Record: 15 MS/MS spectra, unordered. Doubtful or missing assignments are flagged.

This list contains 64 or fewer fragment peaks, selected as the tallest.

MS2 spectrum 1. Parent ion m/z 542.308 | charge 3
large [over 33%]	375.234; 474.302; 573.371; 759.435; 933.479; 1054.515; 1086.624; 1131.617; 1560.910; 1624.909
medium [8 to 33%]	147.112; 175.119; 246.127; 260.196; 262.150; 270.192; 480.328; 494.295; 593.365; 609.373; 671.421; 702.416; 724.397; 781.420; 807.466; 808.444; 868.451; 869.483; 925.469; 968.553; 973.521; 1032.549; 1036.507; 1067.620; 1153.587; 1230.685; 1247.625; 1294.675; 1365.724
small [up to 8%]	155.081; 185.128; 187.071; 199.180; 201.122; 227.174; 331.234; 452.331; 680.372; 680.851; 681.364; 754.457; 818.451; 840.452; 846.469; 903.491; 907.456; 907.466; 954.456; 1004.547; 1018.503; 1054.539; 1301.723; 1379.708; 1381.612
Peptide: RK(me)TVTAM(ox)DVVYALK
How sure: more likely than not, 75%
Other possibilities: R(me)KTVTAM(ox)DVVYALK [less likely, 10%]
The peaks do not settle the modification site.
Organism: Homo sapiens | Neutral mass: 1623.902 Da
Peak assignments (top candidate):
y1	147.112
y2	260.196
y3	331.234
y4	494.295
y5	593.365
y7	807.466
b6	671.421
b7	818.451
b8	933.479
b9	1032.549
b10	1131.617
b11	1294.675
b12	1365.724
b7-64	754.457
b8-64	869.483
b9-64	968.553
b10-64	1067.620
b11-64	1230.685
b12-64	1301.723
a9	1004.547
precursor	1624.909

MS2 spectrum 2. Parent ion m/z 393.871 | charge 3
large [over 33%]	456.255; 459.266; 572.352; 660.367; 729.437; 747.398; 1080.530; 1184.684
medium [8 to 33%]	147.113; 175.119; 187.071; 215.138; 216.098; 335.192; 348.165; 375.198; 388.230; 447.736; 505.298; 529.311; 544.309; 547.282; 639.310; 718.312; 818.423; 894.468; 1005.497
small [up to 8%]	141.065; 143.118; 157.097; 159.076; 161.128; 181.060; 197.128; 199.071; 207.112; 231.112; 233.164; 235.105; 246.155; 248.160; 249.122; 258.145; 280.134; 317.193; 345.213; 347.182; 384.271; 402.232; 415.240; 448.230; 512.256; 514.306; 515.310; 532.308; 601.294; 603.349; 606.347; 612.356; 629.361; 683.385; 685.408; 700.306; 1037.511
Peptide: VGEFSGANK(me)EK
How sure: highly likely, 85%
Other possibilities: none in contention
Modifications: methylation on K9 | Matched intensity: 26% | Organism: Homo sapiens | Neutral mass: 1178.591 Da
Peak assignments:
y1	147.113
y4	532.308
y5	603.349
y6	660.367
y7	747.398
y8	894.468
y8^2	447.736
y9^2	512.256
y10	1080.530
b2	157.097
y9-18	1005.497
a3	258.145
internal SGA	216.098

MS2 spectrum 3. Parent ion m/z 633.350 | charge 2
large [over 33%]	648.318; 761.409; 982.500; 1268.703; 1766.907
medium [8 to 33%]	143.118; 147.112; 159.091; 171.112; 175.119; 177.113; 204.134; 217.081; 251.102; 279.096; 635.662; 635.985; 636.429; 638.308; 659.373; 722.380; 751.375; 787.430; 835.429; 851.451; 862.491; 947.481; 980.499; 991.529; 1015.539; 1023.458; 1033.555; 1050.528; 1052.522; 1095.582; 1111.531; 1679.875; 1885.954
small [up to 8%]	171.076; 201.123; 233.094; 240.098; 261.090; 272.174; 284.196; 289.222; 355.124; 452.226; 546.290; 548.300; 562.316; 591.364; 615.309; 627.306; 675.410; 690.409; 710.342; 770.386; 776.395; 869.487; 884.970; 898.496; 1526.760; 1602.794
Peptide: AVIFC(cam)LSADK(me)K
How sure: more likely than not, 75%
Other possibilities: AVIFC(cam)LSADKK(me) [less likely, 10%]
The peaks do not settle the modification site.
Organism: Homo sapiens | Neutral mass: 1264.685 Da
Peak assignments (top candidate):
y1	147.112
y2	289.222
y5	562.316
y6	675.410
y7	835.429
y8	982.500
y9	1095.582
y9^2	548.300
b2	171.112
b3	284.196
a2	143.118

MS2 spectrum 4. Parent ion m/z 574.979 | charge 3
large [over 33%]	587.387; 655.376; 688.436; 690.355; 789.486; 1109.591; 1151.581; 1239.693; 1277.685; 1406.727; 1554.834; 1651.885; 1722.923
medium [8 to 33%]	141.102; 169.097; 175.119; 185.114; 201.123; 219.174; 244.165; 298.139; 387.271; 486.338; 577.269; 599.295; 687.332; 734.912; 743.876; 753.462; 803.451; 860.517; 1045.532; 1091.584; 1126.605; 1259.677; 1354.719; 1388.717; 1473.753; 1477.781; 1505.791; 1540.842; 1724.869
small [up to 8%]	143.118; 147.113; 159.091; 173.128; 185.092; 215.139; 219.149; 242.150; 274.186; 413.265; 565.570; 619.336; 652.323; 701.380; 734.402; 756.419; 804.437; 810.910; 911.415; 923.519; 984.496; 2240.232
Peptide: APSLDIK(me)GPEVDVSGPK
How sure: highly likely, 85%
Other possibilities: none in contention
Modifications: methylation on K7 | Matched intensity: 26% | Organism: Homo sapiens | Neutral mass: 1721.915 Da
Peak assignments:
y1	147.113
y2	244.165
y7	701.380
y10	984.496
y11	1126.605
y12	1239.693
y13	1354.719
y14^2	734.402
y15	1554.834
y16	1651.885
b2	169.097
a2	141.102
precursor	1722.923

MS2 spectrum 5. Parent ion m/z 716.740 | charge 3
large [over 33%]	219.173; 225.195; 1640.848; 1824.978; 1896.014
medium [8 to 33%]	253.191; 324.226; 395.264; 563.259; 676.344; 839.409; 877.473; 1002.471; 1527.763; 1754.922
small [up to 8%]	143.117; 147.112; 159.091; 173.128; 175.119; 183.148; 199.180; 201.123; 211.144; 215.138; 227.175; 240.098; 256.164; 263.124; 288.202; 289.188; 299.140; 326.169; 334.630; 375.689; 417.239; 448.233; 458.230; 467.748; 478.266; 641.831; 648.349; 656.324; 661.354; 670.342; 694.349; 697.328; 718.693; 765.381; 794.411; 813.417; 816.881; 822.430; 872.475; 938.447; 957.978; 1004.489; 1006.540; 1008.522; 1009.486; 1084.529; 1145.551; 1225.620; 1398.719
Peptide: (+26)-LLAALLEDEGGSGRPLLQAAK
How sure: less likely, 35%
Other possibilities: none in contention
Neutral mass: 2147.198 Da
Peak assignments:
y1	147.112
y3	289.188
y4	417.239
y14	1398.719
y15	1527.763
y16	1640.848
y17^2	877.473
y18	1824.978
y19	1896.014
b2	253.191
b3	324.226
b4	395.264
y2-17	201.123
a2	225.195
internal PL-28	183.148
internal LL-28	199.180
internal PL	211.144
internal LL	227.175
internal LAA	256.164

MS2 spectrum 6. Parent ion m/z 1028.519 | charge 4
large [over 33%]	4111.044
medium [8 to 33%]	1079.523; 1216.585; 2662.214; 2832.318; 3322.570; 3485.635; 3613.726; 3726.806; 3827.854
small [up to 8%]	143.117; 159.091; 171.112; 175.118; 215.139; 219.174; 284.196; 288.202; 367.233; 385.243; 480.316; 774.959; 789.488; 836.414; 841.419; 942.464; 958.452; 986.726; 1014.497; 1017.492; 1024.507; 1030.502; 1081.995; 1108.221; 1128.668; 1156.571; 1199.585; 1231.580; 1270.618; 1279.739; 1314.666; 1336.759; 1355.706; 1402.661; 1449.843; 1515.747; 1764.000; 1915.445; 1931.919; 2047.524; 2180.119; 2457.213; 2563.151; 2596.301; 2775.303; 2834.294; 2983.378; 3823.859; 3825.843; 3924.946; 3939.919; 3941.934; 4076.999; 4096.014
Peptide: GILTLKYPIEHGIITNWDDMEK(fo)IWHHTFYNELR
How sure: highly likely, 90%
Other possibilities: none in contention
Modifications: formylation on K22 | Matched intensity: 76% | Neutral mass: 4110.047 Da
Peak assignments:
y1	175.118
y2	288.202
y6	841.419
y7	942.464
y8	1079.523
y9	1216.585
y10	1402.661
y11	1515.747
y12^2	836.414
y14	1931.919
y19	2563.151
y23	2983.378
y26	3322.570
y27	3485.635
y28	3613.726
y29	3726.806
y30	3827.854
b2	171.112
b3	284.196
b4	385.243
b7	789.488
b10	1128.668
b14^2	774.959
b16	1764.000
b19	2180.119
b22	2596.301
b31	3823.859
b4-18	367.233
b5-18	480.316
a2	143.117
precursor	4111.044
internal LT	215.139
imm. W	159.091

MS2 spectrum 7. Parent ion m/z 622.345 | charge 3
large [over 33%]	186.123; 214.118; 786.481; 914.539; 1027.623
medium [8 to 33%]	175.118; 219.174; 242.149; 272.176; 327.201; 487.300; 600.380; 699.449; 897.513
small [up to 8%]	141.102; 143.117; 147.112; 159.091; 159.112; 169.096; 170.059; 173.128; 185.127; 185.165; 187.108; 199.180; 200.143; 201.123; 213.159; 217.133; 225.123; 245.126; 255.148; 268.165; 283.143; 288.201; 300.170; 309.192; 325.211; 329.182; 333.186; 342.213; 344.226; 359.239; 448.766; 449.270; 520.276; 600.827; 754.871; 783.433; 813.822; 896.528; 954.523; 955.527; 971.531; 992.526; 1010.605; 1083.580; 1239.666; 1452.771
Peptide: WLLAAAGVEFEEK(me)FIK
How sure: less likely, 25%
Other possibilities: WLLAAAGVEFE(me)EKFIK [less likely, 5%]; WLLAAAGVEFEE(me)KFIK [less likely, 5%]
The peaks do not settle the modification site.
Neutral mass: 1864.013 Da
Peak assignments (top candidate):
y1	147.112
y7	954.523
y8	1083.580
y10	1239.666
y13	1452.771
y14^2	783.433
b2	300.170
a2	272.176
imm. W	159.091
y7 M+1	955.527

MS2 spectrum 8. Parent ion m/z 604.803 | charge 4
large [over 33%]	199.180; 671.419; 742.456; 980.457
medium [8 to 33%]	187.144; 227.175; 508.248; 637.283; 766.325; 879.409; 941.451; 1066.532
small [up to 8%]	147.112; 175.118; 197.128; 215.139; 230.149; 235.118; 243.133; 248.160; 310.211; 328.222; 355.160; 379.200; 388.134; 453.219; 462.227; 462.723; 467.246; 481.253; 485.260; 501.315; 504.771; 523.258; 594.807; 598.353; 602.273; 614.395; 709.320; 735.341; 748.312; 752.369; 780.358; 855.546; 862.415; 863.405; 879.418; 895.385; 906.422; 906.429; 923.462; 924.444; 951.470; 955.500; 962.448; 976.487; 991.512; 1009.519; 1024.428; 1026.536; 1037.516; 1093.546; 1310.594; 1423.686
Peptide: QLFHPEQLITGKEDAAS(fo)NYAR
How sure: about even, 40%
Other possibilities: none in contention
Neutral mass: 2415.183 Da
Peak assignments:
y1	175.118
y4	523.258
y6	709.320
y6^2	355.160
y7	780.358
y8	895.385
y9	1024.428
y12	1310.594
y13	1423.686
b6	752.369
b6-17	735.341
b7-18	862.415
b7-17	863.405
b8-17	976.487

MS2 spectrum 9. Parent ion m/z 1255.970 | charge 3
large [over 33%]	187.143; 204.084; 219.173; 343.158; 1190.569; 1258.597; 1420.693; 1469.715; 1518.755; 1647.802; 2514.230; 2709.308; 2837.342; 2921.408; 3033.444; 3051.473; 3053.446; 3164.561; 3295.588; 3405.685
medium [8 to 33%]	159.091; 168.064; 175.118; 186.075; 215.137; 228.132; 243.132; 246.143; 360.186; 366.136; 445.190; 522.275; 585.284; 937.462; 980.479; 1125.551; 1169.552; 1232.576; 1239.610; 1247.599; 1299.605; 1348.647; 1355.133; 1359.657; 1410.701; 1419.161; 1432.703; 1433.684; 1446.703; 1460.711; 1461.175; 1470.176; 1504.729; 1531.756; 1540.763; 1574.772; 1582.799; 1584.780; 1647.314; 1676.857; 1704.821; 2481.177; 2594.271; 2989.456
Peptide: unassigned
Neutral mass: 3764.888 Da

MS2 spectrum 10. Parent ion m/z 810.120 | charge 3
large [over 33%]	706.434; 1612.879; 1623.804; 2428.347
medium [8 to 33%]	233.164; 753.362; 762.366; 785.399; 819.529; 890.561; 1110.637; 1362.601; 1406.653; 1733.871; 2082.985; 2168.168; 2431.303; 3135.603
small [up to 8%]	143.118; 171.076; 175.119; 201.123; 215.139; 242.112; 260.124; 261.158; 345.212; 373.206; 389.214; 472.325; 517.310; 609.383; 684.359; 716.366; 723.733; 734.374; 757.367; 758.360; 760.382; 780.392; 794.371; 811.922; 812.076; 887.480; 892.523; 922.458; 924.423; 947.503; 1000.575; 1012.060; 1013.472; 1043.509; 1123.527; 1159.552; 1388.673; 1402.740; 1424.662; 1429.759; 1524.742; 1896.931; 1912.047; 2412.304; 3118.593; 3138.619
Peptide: no confident match
Neutral mass: 2427.338 Da

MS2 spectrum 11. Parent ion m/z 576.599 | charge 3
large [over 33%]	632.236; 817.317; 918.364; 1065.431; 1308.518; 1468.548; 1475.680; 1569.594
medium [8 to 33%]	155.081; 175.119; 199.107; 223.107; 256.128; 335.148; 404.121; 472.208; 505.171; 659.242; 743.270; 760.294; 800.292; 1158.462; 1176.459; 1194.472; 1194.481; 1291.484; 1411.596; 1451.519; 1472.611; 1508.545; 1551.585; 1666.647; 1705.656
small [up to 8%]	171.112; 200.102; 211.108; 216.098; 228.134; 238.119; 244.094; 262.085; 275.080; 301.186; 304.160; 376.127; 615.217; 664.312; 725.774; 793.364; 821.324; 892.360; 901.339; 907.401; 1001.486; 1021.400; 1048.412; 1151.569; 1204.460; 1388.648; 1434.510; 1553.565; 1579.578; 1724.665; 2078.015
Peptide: AALNTVHEAN(deam)GTEDER
How sure: more likely than not, 80%
Other possibilities: none in contention
Neutral mass: 1726.775 Da
Peak assignments:
y1	175.119
y2	304.160
y7	821.324
y8	892.360
y9	1021.400
y10	1158.462
y13	1472.611
y14^2	793.364

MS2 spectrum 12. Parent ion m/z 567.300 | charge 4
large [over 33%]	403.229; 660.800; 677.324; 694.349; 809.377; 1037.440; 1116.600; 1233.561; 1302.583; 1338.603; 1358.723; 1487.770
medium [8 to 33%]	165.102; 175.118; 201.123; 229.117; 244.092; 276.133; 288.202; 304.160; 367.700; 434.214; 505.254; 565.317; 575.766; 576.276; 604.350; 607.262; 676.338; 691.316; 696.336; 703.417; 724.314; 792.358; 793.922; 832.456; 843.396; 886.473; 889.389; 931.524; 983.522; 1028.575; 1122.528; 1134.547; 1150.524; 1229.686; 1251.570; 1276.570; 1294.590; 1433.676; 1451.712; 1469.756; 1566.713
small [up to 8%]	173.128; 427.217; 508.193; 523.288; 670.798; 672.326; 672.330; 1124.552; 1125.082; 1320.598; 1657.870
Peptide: QKHSQAVEELAEQLEQTK(me)R
How sure: less likely, 25%
Other possibilities: QKHSQAVEELAEQLE(me)QTKR [less likely, 5%]; QKHSQAVEELAE(me)QLEQTKR [less likely, 5%]
The peaks do not settle the modification site.
Neutral mass: 2265.171 Da
Peak assignments (top candidate):
y1	175.118
y8^2	523.288
y9	1116.600
y10	1229.686
y11	1358.723
y12	1487.770
y13^2	793.922
y14	1657.870
y12-18	1469.756

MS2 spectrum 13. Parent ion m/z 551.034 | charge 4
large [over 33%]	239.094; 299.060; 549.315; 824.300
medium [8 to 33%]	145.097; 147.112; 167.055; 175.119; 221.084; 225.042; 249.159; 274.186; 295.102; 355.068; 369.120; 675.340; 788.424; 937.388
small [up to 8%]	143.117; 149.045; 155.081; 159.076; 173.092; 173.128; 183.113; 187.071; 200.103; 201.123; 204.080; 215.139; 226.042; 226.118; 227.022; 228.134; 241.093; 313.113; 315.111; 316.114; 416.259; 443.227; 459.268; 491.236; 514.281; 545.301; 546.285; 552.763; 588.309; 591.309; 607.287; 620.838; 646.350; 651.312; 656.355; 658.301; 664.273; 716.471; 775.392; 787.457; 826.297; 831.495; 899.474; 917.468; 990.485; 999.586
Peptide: ATC(cam)APQHGAPGPGPADASK(me)VVAK
How sure: less likely, 35%
Other possibilities: none in contention
Neutral mass: 2200.107 Da
Peak assignments:
y1	147.112
y7	716.471
y8	831.495
y10	999.586
y19^2	899.474
b2	173.092
y2-17	201.123
b2-18	155.081
b3-18	315.111
a2	145.097

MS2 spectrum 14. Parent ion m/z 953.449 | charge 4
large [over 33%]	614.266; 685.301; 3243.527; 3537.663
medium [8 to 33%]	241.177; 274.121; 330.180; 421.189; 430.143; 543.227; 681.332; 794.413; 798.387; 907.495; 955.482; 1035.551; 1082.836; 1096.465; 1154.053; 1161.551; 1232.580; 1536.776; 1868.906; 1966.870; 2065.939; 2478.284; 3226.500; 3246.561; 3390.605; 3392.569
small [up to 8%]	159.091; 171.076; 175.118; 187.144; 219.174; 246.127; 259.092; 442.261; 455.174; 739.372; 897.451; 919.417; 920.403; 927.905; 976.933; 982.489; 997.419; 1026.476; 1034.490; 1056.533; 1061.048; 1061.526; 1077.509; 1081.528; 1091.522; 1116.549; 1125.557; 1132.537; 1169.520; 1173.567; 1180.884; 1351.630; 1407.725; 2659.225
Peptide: no reliable match
Neutral mass: 3809.767 Da

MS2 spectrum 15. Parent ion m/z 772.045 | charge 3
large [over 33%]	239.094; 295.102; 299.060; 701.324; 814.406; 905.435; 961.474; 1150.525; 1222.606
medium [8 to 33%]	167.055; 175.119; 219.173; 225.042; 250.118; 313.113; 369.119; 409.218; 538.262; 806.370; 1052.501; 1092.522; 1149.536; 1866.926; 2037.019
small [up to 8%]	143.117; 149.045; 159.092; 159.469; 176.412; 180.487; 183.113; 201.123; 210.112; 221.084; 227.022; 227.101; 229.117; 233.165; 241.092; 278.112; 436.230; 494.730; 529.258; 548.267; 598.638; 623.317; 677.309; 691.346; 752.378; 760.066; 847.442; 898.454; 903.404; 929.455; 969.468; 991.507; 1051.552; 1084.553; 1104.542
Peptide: NYAEAK(me)DVFLGMFLYEYAR
How sure: more likely than not, 70%
Other possibilities: NYAE(me)AKDVFLGMFLYEYAR [less likely, 15%]
The peaks do not settle the modification site.
Organism: Homo sapiens | Neutral mass: 2313.113 Da
Peak assignments (top candidate):
y1	175.119
y3	409.218
y4	538.262
y5	701.324
y6	814.406
y7	961.474
y8	1092.522
y9	1149.536
y17	2037.019
b2	278.112
b6	691.346
b7	806.370
b8	905.435
b9	1052.501
b11	1222.606
a2	250.118

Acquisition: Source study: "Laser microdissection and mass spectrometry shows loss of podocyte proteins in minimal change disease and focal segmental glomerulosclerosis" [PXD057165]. The analysed material came from Homo sapiens. FFPE kidney sections on PEN slides, deparaffinized; glomeruli laser-microdissected; proteins extracted by heating at 98°C in Tris/zwittergent, reduced with TCEP, alkylated with iodoacetamide, digested with trypsin/LysC; label-free LC-MS/MS on Q Exactive. Protein digestion was performed with trypsin. For these measurements the instrument was Q Exactive.